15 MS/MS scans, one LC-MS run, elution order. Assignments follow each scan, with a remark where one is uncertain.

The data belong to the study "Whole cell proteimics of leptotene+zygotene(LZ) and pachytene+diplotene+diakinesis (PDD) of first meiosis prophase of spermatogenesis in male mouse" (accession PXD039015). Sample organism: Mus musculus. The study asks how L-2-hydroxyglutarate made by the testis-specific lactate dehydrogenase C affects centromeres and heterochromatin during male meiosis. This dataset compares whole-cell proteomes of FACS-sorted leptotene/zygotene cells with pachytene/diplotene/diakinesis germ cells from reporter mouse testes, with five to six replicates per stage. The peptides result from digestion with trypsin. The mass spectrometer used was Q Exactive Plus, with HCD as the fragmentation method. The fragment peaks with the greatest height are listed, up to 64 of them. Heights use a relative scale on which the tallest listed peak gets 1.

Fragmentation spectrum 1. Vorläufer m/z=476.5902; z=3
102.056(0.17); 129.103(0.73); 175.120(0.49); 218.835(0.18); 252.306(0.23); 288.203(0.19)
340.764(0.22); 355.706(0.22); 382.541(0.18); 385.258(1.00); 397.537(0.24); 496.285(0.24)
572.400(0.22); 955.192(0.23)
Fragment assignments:
y1	175.120
y2	288.203
y3	385.258
y4-NH3	496.285
immonium E	102.056
Shortlist:
* KPKETSEDQPIR (85%)
Molecular formula: C60H102N18O22; Monoisotopic mass: 1426.7416 Da; Mass error: +5.0 ppm; Species: Mus musculus

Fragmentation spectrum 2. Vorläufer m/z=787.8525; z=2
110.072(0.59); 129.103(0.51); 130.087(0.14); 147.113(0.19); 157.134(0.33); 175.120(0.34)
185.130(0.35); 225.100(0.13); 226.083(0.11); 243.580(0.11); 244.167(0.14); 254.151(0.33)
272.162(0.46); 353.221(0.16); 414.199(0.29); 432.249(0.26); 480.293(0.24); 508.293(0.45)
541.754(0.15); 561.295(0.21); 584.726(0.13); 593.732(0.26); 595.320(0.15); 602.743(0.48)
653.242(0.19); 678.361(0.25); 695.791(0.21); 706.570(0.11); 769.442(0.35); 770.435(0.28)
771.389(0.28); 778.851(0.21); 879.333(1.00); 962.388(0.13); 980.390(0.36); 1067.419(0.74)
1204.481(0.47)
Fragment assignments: no ion series assigned
Shortlist: unassigned

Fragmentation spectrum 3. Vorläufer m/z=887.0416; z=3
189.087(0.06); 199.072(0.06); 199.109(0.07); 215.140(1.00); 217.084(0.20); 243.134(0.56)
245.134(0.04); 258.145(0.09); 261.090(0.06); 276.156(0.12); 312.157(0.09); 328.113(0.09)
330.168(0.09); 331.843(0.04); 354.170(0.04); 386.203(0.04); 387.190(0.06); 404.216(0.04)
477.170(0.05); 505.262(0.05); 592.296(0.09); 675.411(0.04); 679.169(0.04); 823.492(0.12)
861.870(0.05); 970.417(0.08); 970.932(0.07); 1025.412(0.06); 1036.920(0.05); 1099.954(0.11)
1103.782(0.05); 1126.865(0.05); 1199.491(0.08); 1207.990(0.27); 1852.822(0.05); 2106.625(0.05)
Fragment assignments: no ion series assigned
Shortlist: none found

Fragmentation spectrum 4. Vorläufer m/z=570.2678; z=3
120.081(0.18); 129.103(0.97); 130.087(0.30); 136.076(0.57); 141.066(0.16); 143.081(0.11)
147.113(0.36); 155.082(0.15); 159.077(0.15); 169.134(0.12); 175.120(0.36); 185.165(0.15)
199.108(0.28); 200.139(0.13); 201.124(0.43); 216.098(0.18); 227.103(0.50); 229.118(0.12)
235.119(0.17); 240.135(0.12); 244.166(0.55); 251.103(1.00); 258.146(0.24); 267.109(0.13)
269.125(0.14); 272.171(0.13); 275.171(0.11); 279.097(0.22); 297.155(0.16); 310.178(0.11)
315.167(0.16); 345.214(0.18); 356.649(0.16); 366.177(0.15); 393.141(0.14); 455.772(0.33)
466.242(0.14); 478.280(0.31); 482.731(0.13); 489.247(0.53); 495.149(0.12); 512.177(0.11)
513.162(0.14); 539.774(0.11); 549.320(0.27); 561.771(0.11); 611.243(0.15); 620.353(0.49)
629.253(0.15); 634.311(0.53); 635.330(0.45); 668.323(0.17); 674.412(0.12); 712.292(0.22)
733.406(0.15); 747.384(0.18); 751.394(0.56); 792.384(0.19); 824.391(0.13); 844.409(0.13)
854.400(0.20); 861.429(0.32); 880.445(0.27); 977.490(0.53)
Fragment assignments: no ion series assigned
Shortlist: unidentified

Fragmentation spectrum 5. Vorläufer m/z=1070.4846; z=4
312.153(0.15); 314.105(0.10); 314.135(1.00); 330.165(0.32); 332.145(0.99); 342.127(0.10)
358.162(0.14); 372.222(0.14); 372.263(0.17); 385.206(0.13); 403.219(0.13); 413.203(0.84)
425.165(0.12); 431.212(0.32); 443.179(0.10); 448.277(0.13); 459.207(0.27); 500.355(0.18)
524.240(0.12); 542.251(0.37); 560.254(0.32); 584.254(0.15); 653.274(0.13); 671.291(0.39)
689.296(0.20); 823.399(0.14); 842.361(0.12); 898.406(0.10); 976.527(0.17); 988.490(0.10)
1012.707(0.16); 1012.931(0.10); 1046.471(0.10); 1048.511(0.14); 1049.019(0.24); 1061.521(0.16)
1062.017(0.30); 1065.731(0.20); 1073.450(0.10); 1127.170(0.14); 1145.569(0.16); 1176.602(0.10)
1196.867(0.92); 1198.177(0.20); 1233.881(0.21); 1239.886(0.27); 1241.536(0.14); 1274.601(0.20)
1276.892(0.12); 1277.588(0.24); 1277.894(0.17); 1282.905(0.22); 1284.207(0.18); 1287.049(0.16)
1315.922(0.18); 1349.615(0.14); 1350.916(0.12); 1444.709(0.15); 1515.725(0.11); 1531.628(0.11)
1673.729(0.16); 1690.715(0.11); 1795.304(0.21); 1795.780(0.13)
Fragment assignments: no ion series assigned
Shortlist: no confident match

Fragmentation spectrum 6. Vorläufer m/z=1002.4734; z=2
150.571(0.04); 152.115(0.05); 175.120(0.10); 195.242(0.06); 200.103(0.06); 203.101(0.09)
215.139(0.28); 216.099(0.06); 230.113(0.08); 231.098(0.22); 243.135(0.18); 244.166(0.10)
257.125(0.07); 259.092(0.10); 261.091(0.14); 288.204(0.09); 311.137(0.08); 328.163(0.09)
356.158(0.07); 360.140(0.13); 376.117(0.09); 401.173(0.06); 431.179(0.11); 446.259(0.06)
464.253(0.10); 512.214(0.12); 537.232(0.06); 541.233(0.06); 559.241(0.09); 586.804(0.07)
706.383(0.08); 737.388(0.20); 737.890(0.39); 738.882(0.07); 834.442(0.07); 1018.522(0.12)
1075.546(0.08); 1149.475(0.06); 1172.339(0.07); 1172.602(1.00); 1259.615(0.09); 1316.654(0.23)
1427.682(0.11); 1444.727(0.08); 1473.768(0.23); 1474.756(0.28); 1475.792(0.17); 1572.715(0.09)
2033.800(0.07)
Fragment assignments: no ion series assigned
Shortlist: no peptide assigned

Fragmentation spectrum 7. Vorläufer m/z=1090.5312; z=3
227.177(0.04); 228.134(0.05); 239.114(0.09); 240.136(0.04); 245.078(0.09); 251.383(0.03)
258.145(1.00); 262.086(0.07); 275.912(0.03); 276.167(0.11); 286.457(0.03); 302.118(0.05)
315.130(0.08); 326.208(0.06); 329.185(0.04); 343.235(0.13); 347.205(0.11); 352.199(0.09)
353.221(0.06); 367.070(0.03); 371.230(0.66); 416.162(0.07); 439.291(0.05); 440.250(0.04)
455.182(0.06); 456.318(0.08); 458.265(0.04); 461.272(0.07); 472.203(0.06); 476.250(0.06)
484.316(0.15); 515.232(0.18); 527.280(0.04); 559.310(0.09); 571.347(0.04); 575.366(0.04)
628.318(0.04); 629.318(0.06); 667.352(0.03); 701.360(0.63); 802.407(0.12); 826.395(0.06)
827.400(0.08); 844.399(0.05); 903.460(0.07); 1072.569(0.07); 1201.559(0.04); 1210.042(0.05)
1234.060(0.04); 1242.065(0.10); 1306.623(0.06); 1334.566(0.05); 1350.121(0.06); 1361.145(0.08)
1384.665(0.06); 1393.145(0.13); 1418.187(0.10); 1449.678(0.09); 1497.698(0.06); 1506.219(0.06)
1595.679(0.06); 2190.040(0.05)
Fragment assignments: no ion series assigned
Shortlist: unidentified

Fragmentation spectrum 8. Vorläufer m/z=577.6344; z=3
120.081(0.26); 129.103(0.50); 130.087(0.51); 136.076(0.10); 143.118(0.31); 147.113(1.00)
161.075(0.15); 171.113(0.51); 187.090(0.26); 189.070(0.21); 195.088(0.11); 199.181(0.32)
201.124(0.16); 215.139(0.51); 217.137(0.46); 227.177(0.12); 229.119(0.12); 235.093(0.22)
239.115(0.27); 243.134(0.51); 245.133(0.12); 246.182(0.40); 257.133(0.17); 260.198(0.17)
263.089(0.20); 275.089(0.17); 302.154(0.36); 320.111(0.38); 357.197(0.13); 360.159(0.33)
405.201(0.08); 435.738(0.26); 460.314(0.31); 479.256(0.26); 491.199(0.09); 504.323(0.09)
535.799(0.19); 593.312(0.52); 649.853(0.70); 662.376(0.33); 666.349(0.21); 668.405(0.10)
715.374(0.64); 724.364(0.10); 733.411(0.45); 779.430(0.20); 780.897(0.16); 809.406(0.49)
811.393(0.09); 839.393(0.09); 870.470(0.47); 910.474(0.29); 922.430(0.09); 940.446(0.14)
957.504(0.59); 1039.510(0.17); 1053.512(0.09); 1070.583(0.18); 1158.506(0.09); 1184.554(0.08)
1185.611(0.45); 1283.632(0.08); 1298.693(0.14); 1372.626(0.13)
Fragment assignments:
y1	147.113
y2	246.182
y4	460.314
y6	662.376
y7	733.411
y8	870.470
y8++	435.738
y9	957.504
y9++	479.256
y10	1070.583
y10++	535.799
y11	1185.611
y11++	593.312
y12	1298.693
y12++	649.853
y13++	715.374
y14++	780.897
y15++	809.406
b2	171.113
b3	302.154
b13	1372.626
y1-H2O	129.103
y1-NH3	130.087
a2	143.118
internal GM-CO	161.075
internal GM	189.070
internal LS	201.124
internal TL	215.139
internal MI-CO	217.137
internal ID	229.119
internal MM-CO	235.093
internal MI	245.133
internal MM	263.089
internal GMM	320.111
internal MID	360.159
internal MMID	491.199
Shortlist:
* LGMMIDLSHASDTLVK (99%)
Molecular formula: C74H127N19O24S2; Monoisotopic mass: 1729.8743 Da; Mass error: +4.1 ppm; Species: Mus musculus

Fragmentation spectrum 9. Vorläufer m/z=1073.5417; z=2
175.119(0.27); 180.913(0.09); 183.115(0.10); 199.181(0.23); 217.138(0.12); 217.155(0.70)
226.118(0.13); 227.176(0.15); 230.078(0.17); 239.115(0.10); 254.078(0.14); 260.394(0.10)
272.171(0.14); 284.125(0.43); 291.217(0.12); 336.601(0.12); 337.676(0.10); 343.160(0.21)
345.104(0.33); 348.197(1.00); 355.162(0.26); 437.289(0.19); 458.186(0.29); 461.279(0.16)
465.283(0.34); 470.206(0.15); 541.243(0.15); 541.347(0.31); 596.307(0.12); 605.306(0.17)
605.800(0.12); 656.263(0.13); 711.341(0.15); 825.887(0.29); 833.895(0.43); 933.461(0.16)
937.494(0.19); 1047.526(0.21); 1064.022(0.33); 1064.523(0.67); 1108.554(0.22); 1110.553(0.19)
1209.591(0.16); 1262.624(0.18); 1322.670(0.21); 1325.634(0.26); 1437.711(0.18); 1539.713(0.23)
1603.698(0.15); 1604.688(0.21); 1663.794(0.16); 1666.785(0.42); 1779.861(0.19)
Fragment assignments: no ion series assigned
Shortlist: unidentified
A peptide near this m/z would explain some peaks: APDAWDYSQGFVNEEM(ox)IR, 2+, precursor 1072.48. Ions: y1 175.119, b3 284.125, b4 355.162, b5 541.243, b6 656.263, y13 1603.698

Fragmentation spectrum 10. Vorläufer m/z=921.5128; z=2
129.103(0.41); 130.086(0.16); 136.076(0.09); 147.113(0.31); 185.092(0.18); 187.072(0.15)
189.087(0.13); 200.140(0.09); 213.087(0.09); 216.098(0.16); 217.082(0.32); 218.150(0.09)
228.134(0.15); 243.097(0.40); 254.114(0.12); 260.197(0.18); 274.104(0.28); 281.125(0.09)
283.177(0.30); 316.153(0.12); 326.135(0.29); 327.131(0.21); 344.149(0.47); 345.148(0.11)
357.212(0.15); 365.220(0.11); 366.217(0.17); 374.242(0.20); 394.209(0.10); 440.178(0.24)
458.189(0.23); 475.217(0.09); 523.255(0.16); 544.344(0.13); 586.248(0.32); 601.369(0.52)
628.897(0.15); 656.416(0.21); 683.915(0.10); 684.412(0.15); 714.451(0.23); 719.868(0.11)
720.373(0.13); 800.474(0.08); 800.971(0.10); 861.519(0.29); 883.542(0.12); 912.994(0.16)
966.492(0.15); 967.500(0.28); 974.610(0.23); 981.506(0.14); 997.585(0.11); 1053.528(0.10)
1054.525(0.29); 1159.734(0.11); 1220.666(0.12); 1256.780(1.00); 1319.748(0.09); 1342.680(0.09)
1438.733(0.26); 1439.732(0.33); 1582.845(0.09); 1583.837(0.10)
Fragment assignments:
y1	147.113
y2	260.197
y3	374.242
y5	544.344
y6	601.369
y7	714.451
y8	861.519
y9	974.610
y11	1159.734
y12	1256.780
y12++	628.897
y15++	800.474
b2	243.097
b3	344.149
b4	458.189
b5	586.248
b9	981.506
b15	1582.845
y1-H2O	129.103
y1-NH3	130.086
y3-NH3	357.212
y13-NH3++	684.412
b3-H2O	326.135
b4-H2O	440.178
a3	316.153
p-NH3++	912.994
internal LN-CO	200.140
internal TN	216.098
internal LN	228.134
internal PGK	283.177
internal PGKIFI	656.416
y15++ isotope	800.971
b15 isotope	1583.837
Shortlist:
* (ac)-AETNQPGKIFIGGLNIK (99%)
Molecular formula: C83H136N22O25; Monoisotopic mass: 1841.0047 Da; Mass error: +3.4 ppm
Likely interfering peptide: SEGEPSSLSPEEFVFAK, 2+, precursor 920.44. Ions: b2 217.082, y2 218.150, b3 274.104, y3 365.220, y8 966.492, y9 1053.528

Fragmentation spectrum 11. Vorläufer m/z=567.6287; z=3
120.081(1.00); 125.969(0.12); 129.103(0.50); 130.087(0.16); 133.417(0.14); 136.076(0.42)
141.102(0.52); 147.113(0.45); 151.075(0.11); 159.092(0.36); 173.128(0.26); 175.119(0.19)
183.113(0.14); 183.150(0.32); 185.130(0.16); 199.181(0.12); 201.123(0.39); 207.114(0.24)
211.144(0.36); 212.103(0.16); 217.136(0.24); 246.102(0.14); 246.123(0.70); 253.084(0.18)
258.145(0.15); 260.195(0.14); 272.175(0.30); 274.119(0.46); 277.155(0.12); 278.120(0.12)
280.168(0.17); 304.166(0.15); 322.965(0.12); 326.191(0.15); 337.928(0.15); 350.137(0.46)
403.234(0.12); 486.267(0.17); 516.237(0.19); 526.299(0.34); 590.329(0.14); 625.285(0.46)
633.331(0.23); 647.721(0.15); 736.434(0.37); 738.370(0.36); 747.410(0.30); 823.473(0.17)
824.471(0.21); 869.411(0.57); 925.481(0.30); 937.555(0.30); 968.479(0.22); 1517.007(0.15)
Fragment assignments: no ion series assigned
Shortlist: none found

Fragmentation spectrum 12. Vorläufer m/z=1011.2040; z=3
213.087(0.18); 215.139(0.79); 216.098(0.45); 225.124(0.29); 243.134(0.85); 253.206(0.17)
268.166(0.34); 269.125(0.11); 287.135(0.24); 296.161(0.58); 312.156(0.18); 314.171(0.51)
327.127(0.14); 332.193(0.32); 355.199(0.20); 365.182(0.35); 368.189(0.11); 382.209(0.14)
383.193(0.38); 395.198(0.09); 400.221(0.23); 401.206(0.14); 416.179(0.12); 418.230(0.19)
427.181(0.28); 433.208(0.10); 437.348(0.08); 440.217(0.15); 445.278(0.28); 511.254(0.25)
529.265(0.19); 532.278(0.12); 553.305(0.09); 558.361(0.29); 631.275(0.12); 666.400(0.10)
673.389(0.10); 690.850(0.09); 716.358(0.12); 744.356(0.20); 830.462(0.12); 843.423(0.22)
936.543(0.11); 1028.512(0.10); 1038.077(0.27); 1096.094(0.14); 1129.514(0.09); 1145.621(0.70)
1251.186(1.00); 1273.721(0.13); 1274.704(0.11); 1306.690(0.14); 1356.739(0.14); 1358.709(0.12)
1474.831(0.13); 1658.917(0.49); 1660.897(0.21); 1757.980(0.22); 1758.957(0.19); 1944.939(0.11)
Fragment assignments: no ion series assigned
Shortlist: no reliable match

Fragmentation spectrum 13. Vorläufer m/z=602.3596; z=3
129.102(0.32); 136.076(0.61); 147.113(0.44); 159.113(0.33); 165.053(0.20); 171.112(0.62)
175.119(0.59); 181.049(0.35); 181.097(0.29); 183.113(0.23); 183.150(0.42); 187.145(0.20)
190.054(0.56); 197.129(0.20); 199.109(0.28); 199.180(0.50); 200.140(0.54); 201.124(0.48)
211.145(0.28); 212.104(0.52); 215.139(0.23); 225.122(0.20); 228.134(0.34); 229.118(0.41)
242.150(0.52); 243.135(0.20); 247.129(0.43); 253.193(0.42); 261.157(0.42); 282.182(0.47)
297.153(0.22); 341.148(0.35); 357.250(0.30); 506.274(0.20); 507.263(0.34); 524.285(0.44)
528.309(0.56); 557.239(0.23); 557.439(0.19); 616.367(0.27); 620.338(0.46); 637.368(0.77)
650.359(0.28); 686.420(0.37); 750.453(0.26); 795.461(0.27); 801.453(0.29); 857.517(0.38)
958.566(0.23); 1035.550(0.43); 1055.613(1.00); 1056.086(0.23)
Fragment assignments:
y1	147.113
y2	261.157
y5	616.367
y7	857.517
y8	958.566
y9	1055.613
y9++	528.309
b2	242.150
b5	524.285
b6	637.368
b7	750.453
y1-H2O	129.102
b2-NH3	225.122
b5-H2O	506.274
b5-NH3	507.263
b6-NH3	620.338
internal PAL	282.182
Shortlist:
* QLNPALIPTLQELLNK (99%)
Molecular formula: C82H141N21O24; Monoisotopic mass: 1804.0458 Da; Mass error: +6.2 ppm; Species: Mus musculus

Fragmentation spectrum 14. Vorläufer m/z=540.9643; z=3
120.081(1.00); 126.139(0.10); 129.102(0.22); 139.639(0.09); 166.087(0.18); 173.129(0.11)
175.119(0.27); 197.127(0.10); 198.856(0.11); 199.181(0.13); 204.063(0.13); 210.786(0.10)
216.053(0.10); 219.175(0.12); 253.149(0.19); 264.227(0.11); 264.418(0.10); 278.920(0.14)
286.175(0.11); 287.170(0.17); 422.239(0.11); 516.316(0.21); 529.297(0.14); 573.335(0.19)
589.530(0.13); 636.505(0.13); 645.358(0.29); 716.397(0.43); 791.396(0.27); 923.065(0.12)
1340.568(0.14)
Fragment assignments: no ion series assigned
Shortlist: none found

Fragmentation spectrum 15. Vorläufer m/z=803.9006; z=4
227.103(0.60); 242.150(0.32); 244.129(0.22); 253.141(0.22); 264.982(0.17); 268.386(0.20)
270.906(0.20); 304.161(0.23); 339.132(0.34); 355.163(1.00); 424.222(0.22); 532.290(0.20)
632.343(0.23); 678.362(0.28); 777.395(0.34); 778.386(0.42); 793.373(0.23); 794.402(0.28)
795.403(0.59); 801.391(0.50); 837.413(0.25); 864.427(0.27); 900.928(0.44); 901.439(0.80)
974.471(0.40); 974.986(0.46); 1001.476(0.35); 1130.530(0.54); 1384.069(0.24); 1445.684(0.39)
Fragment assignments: no ion series assigned
Shortlist: unknown